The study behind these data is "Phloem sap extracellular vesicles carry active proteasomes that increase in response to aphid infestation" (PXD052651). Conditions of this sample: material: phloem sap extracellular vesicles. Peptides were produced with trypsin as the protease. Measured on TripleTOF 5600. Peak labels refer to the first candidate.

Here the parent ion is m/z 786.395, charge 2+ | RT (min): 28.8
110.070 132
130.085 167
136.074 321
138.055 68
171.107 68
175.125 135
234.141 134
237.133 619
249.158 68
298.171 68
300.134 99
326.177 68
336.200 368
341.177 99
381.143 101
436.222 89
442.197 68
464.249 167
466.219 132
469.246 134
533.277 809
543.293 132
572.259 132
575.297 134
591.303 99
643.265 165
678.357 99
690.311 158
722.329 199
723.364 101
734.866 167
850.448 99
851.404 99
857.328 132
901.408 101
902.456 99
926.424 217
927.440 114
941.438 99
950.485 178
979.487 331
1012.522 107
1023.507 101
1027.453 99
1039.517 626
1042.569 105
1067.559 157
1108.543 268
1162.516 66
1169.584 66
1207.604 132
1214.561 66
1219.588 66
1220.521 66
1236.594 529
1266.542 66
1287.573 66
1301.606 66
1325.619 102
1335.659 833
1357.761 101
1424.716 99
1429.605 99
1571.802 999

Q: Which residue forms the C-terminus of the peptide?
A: The residue is lysine (K).

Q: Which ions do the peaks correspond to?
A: 110.070 (Imm-H), 130.085 (y1-NH3), 234.141 (y2), 237.133 (b2), 300.134 (internal PAM), 336.200 (b3), 436.222 (y4), 533.277 (y5), 575.297 (b5-H2O), 850.448 (y8), 926.424 (b8), 979.487 (y9), 1039.517 (b9), 1108.543 (y10), 1207.604 (b11), 1236.594 (y11), 1335.659 (y12)

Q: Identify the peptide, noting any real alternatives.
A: VHVQEEGFIPAMSK [secure, 99%]

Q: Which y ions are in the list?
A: y2, y4, y5, y8, y9, y10, y11 and y12.

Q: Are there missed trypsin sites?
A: No, none.

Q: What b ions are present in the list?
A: b2, b3, b8, b9 and b11.

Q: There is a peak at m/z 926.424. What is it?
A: m/z 926.424 = b8; the first 8 residues (VHVQEEGF), charge 1+.